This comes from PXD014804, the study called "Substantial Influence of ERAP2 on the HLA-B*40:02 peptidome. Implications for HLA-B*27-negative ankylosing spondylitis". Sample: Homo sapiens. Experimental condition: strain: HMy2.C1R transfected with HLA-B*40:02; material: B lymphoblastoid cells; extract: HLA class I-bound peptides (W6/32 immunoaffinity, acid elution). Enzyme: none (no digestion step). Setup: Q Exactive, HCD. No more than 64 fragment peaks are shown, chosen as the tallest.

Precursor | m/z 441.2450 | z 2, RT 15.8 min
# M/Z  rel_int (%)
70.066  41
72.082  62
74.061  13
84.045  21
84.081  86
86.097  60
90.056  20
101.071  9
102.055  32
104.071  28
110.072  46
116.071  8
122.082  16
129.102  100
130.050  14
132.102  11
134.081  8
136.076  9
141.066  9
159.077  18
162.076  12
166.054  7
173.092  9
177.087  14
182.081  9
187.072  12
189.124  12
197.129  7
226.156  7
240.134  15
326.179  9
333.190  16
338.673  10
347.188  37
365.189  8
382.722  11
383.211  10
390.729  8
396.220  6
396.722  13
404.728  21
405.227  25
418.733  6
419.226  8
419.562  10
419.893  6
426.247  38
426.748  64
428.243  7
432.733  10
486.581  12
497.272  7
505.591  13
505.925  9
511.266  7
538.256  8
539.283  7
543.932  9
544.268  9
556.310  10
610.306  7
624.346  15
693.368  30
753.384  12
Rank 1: KEIGQHVA [99%]
Modifications: none | Formula: C38H64N12O12 | Precursor mass error: -1.4 ppm | Matched intensity: 44% | From protein: Peroxisomal N(1)-acetyl-spermine/spermidine oxidase (PAOX, Q6QHF9) | Residues: 161-168 | Protein's organism: Homo sapiens
Peak identities: 84.081 imm K-NH3, 72.082 imm V, 86.097 imm L/I, 110.072 imm H, 347.188 b(6)(2+), 102.055 imm E, 693.368 b(6), 84.045 imm E-H2O, 90.056 y(1), 624.346 y(6), 240.134 b(2)-H2O, 396.722 b(7)(2+), 189.124 y(2), 753.384 y(7), 338.673 b(6)-NH3(2+), 556.310 b(5), 432.733 precursor-NH3(2+), 326.179 y(3), 101.071 imm Q, 539.283 b(5)-NH3, 511.266 y(5)